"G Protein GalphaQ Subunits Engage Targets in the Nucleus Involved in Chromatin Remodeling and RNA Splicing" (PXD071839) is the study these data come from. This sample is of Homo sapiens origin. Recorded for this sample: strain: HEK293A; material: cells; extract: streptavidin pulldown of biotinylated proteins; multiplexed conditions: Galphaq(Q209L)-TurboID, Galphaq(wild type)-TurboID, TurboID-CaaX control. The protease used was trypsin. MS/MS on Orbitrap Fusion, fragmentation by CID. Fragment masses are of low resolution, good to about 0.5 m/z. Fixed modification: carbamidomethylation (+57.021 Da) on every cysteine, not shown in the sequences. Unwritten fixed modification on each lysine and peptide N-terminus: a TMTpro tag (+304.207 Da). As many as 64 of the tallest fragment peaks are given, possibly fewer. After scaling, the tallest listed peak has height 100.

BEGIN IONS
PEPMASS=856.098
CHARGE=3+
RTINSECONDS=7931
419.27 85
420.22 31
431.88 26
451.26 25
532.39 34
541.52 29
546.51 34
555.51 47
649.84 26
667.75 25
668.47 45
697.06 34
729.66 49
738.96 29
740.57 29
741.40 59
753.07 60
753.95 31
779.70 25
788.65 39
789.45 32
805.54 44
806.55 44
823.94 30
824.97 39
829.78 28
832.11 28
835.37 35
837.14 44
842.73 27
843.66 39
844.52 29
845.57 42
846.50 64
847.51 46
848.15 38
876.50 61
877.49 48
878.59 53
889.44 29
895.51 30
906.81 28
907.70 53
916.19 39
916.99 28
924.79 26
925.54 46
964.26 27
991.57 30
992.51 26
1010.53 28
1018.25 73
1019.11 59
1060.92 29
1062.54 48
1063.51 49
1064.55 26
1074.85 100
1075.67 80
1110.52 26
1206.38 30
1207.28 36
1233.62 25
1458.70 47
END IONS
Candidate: ISYHGSCPQGLADSAWIPFR, 0.99
Mods: only the fixed ones
Molecular formula: C110[13C]7H173N29[15N]2O32S
Intensity explained: 36%
Taxon: Homo sapiens
Matched peaks:
1074.85  b(17)²⁺ or y(19)²⁺
419.27  y(3)
1018.25  b(16)²⁺
876.50  y(7)
753.07  b(11)²⁺
729.66  y(13)²⁺
1062.54  y(9)
555.51  b(7)²⁺
668.47  b(3)
805.54  b(4)
788.65  b(12)²⁺
532.39  y(4)
789.45  y(6)
420.22  y(3) M+1
991.57  y(8)
889.44  b(14)²⁺
431.88  b(5)²⁺
924.79  b(15)²⁺
779.70  b(12)-H2O²⁺
667.75  b(9)²⁺